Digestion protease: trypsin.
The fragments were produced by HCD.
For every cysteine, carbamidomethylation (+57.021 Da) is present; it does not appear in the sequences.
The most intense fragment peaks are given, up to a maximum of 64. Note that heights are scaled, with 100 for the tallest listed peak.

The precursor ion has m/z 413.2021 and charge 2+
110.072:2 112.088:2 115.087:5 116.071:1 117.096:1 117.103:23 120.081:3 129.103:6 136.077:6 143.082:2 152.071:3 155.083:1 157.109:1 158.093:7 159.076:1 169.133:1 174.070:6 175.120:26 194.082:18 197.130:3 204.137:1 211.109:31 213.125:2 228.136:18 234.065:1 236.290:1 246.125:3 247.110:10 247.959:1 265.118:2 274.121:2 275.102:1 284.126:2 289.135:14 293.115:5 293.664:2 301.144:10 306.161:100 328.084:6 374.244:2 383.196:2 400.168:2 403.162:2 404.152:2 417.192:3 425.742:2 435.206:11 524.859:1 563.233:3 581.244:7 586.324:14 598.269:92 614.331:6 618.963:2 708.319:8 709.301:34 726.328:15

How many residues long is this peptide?
Peptide length = 6 residues.

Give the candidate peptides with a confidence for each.
1. VQYEMR, probability 99%

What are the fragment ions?
y2+ = 306.161, y4+ = 598.269, y5-NH3+ = 709.301, b2-NH3+ = 211.109, y1+ = 175.120, b2+ = 228.136, y5+ = 726.328, y2-NH3+ = 289.135, y3+ = 435.206, y5-H2O+ = 708.319, y4-NH3+ = 581.244, y1-NH3+ = 158.093, Y immonium = 136.077, YE internal = 293.115, y3-H2O+ = 417.192, YE-CO internal = 265.118, R-NH3 immonium = 112.088, y1-H2O+ = 157.109

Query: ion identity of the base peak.
m/z 306.161 is identified as y2+, representing the last 2 residues (MR), charge 1+.